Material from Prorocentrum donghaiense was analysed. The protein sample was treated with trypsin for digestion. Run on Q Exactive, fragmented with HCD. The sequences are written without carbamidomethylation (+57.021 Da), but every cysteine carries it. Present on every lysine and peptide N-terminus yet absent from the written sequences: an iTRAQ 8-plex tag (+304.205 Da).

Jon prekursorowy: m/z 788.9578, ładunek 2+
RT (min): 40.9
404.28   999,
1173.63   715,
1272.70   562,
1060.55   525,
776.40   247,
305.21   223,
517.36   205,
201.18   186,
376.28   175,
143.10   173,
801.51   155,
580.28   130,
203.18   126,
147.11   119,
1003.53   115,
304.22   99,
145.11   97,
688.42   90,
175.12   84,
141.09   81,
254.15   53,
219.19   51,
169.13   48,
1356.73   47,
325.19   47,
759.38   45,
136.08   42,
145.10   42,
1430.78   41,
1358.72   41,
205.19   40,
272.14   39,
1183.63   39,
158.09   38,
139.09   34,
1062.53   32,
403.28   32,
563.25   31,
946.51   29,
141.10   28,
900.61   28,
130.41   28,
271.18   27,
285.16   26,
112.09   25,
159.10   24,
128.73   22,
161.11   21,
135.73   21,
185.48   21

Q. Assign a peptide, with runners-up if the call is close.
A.
  VIGGGLPVGAYGGR - 0.99

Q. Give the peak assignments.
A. 112.09 imm. R-17, 136.08 imm. Y, 158.09 y1-17, 175.12 y1, 254.15 int. PVG, 272.14 y3-17, 285.16 int. IGGG, 305.21 tag ion, 325.19 int. GGLP, 376.28 a1, 404.28 b1, 517.36 b2, 563.25 y6-17, 580.28 y6, 688.42 b5, 759.38 y8-17, 776.40 y8, 801.51 b6, 946.51 y10, 1003.53 y11, 1060.55 y12, 1173.63 y13

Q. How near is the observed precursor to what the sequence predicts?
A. The calculated m/z comes out at 788.9593, for an error of -1.9 ppm.

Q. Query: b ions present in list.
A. b1, b2, b5 and b6.

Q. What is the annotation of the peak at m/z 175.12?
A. It is y1 at m/z 175.12: the last residue (R), charge 1+.